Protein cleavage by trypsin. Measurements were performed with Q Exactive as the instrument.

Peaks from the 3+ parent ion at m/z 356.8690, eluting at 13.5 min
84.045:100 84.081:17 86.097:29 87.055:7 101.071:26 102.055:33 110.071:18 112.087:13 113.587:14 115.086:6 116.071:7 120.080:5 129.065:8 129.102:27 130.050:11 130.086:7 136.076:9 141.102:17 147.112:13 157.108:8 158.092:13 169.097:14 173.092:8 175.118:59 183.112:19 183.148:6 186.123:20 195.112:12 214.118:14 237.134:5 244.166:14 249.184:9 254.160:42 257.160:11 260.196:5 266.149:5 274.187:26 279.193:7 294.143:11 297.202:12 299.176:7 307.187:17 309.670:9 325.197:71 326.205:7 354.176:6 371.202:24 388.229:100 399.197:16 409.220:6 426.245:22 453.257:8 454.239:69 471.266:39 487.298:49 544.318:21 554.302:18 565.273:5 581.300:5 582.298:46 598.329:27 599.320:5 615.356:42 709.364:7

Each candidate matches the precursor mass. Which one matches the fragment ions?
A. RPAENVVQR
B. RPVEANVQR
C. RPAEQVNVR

C fits best.

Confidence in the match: near certain
Fragment annotation:
y(1) 175.118
y(2) 274.187
y(3) 388.229
y(4) 487.298
y(5) 615.356
b(2) 254.160
b(3) 325.197
b(4) 454.239
b(5) 582.298
y(1)-H2O 157.108
y(1)-NH3 158.092
y(2)-NH3 257.160
y(3)-NH3 371.202
y(5)-NH3 598.329
b(2)-NH3 237.134
b(3)-H2O 307.187
b(5)-NH3 565.273
a(3) 297.202
a(4) 426.245
a(5) 554.302
internal PA-CO 141.102
internal PA 169.097
internal VN-CO 186.123
internal VN 214.118
imm. E-H2O 84.045
imm. N 87.055
imm. Q 101.071
imm. E 102.055
imm. R-NH3 112.087